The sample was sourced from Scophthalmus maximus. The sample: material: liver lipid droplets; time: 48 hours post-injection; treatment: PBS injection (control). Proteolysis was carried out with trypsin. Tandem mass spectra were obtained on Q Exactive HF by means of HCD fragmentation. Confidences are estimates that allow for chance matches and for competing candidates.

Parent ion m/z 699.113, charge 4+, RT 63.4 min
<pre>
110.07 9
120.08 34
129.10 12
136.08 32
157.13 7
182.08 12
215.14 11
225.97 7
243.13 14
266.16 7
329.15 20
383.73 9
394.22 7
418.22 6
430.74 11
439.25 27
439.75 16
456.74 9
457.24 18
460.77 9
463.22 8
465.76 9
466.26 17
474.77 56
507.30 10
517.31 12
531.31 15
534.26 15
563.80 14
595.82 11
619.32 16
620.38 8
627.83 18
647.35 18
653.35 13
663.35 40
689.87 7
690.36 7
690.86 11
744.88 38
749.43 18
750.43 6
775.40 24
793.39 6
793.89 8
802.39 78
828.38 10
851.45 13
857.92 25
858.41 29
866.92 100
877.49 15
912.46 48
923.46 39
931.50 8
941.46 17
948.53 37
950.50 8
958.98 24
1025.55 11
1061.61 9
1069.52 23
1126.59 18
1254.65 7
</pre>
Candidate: KHQILEQALEDYAQTIHQLANSSR (very high)
Modifications: none
Explained intensity: 80%
Bond coverage: 19 of 23
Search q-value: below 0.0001
Measured neutral mass: 2792.423 Da
Residues whose order the peaks leave open: K1-H2, N21-R24
Peaks accounted for: imm H (110.07); imm Y (136.08); int TI (215.14); int LE (243.13); b2 (266.16); int EQA (329.15); b3 (394.22); b7-NH3++ (430.74); b7++ (439.25); y8++ (456.74); y4 (463.22); b8-H2O++ (465.76); b8-NH3++ (466.26); b8++ (474.77); b4 (507.30); b9++ (531.31); y5 (534.26); y10++ (563.80); b10++ (595.82); y11-NH3++ (619.32); b5 (620.38); y11++ (627.83); y6 (647.35); b11++ (653.35); y12++ (663.35); y13++ (744.88); b6 (749.43); y7 (775.40); y14-H2O++ (793.39); y14-NH3++ (793.89); y14++ (802.39); y15-H2O++ (857.92); y15-NH3++ (858.41); y15++ (866.92); b7 (877.49); y8 (912.46); y16++ (923.46); b8-NH3 (931.50); b8 (948.53); y17++ (958.98); y9 (1025.55); b9 (1061.61); y10 (1126.59); y11 (1254.65)